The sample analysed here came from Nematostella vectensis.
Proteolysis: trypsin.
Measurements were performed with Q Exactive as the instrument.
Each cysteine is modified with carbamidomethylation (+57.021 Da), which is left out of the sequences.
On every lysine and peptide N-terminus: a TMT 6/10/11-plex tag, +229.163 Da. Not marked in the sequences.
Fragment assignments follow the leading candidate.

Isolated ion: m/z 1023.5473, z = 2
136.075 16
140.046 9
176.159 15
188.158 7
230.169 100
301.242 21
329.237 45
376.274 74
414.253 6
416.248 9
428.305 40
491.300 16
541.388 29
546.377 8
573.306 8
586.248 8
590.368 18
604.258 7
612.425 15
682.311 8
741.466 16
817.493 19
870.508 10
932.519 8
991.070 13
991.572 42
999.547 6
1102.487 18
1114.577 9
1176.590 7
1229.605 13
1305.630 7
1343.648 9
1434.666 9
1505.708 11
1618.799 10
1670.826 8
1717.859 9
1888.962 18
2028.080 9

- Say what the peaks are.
  230.169 (tag ion); 301.242 (a1); 329.237 (b1); 376.274 (y1); 428.305 (b2); 491.300 (y2); 541.388 (b3); 590.368 (y3); 612.425 (b4); 741.466 (b5); 817.493 (y5); 870.508 (b6); 932.519 (y6); 999.547 (b7); 1114.577 (b8); 1176.590 (y8); 1229.605 (b9); 1305.630 (y9); 1343.648 (b10); 1434.666 (y10); 1505.708 (y11); 1618.799 (y12); 1670.826 (b13); 1717.859 (y13)

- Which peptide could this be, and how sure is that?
  VVLAEEEDDNIVDK, probability 0.99